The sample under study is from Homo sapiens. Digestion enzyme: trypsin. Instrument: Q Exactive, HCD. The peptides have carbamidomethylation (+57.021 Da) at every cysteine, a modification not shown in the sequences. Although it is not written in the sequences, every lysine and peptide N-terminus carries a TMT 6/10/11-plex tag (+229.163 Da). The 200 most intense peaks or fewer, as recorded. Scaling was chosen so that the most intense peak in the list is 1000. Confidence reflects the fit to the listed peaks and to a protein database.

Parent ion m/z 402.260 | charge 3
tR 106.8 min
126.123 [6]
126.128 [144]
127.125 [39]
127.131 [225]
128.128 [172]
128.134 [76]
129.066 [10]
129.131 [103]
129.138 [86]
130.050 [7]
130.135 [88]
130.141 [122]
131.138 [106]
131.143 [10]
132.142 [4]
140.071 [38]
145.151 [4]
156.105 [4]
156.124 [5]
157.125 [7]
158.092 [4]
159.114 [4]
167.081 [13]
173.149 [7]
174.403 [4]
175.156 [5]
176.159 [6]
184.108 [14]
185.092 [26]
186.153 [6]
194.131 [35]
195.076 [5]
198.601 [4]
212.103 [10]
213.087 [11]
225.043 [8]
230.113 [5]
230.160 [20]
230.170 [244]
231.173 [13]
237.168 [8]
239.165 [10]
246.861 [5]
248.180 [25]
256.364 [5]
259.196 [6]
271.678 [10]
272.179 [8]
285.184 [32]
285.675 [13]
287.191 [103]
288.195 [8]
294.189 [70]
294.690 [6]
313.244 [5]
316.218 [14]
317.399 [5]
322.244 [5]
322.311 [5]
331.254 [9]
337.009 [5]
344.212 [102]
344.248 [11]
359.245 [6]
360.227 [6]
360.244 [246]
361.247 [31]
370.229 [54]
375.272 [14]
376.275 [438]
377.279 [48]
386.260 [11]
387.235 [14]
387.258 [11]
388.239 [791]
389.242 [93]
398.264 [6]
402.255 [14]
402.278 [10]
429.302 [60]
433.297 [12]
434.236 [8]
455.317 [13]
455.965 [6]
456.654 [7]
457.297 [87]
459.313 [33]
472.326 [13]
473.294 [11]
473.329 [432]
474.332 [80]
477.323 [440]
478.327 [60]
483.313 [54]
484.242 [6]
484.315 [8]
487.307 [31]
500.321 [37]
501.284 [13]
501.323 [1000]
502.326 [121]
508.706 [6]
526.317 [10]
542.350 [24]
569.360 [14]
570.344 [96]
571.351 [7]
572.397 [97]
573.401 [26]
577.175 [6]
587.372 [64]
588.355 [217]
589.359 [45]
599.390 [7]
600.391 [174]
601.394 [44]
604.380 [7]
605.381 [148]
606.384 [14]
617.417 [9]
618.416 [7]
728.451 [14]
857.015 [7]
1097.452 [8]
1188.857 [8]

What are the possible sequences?
GTLVQTK
Confidence in the match: very strong

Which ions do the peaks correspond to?
reporter (126.123), reporter (126.128), reporter (127.125), reporter (127.131), reporter (128.128), reporter (128.134), reporter (129.131), reporter (129.138), reporter (130.135), reporter (130.141), reporter (131.138), reporter (131.143), reporter 13C (132.142), internal-QT-H2O (212.103), internal-QT (230.113), y2-H2O 2+ (230.160), whole tag (230.170), whole tag 13C (231.173), y2 2+ (239.165), a1 (259.196), b1 (287.191), b1 13C (288.195), y3-H2O 2+ (294.189), y3-H2O 2+ 13C (294.690), y4-NH3 2+ (344.212), y1-NH3 (359.245), a2 (360.244), a2 13C (361.247), b2-H2O (370.229), y1 (376.275), y1 13C (377.279), b2 (388.239), b2 13C (389.242), y2-H2O (459.313), a3 (473.329), a3 13C (474.332), y2 (477.323), y2 13C (478.327), b3-H2O (483.313), b3-H2O 13C (484.315), b3 (501.323), b3 13C (502.326), a4 (572.397), a4 13C (573.401), y3-H2O (587.372), y3-NH3 (588.355), y3-NH3 13C (589.359), b4 (600.391), b4 13C (601.394), y3 (605.381), y3 13C (606.384), b5 (728.451)